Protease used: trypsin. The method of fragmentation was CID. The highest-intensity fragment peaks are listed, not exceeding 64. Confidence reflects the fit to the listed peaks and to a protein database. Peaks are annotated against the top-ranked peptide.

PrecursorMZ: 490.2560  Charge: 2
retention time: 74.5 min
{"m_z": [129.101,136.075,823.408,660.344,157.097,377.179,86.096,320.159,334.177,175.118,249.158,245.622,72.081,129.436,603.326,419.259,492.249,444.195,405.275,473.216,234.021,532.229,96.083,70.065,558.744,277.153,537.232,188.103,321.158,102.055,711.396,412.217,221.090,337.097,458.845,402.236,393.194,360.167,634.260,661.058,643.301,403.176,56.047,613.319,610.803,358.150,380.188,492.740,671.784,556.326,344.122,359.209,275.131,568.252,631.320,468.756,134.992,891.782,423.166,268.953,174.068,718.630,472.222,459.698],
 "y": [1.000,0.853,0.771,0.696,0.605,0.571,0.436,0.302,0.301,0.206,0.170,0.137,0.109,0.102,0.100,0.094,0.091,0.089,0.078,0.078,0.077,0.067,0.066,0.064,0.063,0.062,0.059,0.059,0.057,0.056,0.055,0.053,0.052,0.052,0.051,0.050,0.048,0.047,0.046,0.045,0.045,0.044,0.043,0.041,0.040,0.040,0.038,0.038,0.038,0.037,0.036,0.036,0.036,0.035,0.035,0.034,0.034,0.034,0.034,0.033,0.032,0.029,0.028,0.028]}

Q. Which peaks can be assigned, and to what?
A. 175.118: y1 +R, 393.194: y3 +SM, 245.622: y4++ +P, 603.326: y5 +L, 660.344: y6 +G, 823.408: y7 +Y, 157.097: b1 +[+43.0058]-I, 320.159: b2 +Y, 377.179: b3 +G, 472.222: y4-H2O, 473.216: y4-NH3, 129.101: a1, 221.090: YG internal, 334.177: YGL internal, 70.065: immonium P, 86.096: immonium L/I, 136.075: immonium Y

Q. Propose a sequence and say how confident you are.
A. [+43.0058]-IYGLPSMR
Assignment confidence: 0.90

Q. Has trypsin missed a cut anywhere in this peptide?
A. None were missed.

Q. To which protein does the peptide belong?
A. Nitrous-oxide reductase (nosZ, I3R9L6), residues 123 to 130.

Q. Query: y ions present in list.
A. y1, y3, y4, y5, y6 and y7.